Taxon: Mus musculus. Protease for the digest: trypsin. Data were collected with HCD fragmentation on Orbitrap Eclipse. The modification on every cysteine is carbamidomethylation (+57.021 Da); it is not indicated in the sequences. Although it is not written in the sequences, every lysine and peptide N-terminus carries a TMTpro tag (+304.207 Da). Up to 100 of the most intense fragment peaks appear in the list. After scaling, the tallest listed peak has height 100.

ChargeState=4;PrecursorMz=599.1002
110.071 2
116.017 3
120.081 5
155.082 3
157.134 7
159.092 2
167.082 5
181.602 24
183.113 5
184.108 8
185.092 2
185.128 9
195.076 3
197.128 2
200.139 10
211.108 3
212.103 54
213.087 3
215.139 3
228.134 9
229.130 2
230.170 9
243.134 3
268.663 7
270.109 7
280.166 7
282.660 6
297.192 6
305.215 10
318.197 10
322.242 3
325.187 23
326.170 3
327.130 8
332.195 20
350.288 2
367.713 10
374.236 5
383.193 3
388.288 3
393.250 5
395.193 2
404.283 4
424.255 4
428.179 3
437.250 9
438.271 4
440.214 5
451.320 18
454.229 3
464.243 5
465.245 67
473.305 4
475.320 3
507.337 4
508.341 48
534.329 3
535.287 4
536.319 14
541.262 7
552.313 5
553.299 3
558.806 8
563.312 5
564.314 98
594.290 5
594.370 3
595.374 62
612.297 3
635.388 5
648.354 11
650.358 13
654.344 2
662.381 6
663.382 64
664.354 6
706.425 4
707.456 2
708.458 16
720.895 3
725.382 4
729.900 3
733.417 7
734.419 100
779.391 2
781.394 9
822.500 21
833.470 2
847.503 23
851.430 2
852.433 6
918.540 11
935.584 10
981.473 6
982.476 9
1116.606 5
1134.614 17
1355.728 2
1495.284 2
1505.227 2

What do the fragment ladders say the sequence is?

The 4+ precursor at m/z 599.1002 corresponds to a neutral mass of 2392.372 Da.

The y ions, taken from the C-terminus, build up from water plus a proton (19.018):
y1 451.320: +432.302 = K(+304.21)
y2 508.341: +57.021 = G
y3 595.374: +87.033 = S
y4 708.458: +113.084 = L/I
y5 822.500: +114.042 = N
y6 935.584: +113.084 = L/I
From the last y ion to the intact peptide (MH+): 1457.79 = a gap (residues unknown)

Beginning at a proton (1.007), read the b ions from the N-terminus:
b1 465.245: +464.238 = C(+57.02) with the terminal +304.21
b2 564.314: +99.069 = V
b3 663.382: +99.068 = V
b4 734.419: +71.037 = A
b5 847.503: +113.084 = L/I
b6 918.540: +71.037 = A
b8 1134.614: +216.074 = a gap that could be D + T, or E + S

The complement of y 935.584 lies 324.19 from b 1134.614: a gap (residues unknown)

Sequence with mass gaps: CVVALA(216.074 Da)(324.19 Da)LNLSGK. L is written for L/I.

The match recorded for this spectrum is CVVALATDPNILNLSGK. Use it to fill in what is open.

TD accounts for the 216.074 gap (calc. 216.075).
PNI accounts for the 324.19 gap (calc. 324.180).
Total: 2392.365 Da calculated, 2392.372 Da from the precursor.

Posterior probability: 99%
Peaks accounted for: 157.134 is int(AL-CO); 184.108 is int(PN-CO); 185.092 is int(DP-CO); 185.128 is int(AL); 200.139 is int(NI-CO); 212.103 is int(PN); 213.087 is int(DP); 228.134 is int(NI); 305.215 is tag ion; 325.187 is int(PNI); 327.130 is int(DPN); 428.179 is int(TDPN); 437.250 is a1; 438.271 is int(PNIL); 440.214 is int(DPNI); 451.320 is y1; 465.245 is b1; 508.341 is y2; 536.319 is a2; 552.313 is int(PNILN); 564.314 is b2; 595.374 is y3; 635.388 is a3; 663.382 is b3; 706.425 is a4; 708.458 is y4; 734.419 is b4; 822.500 is y5; 847.503 is b5; 918.540 is b6; 935.584 is y6; 1116.606 is b8-H2O; 1134.614 is b8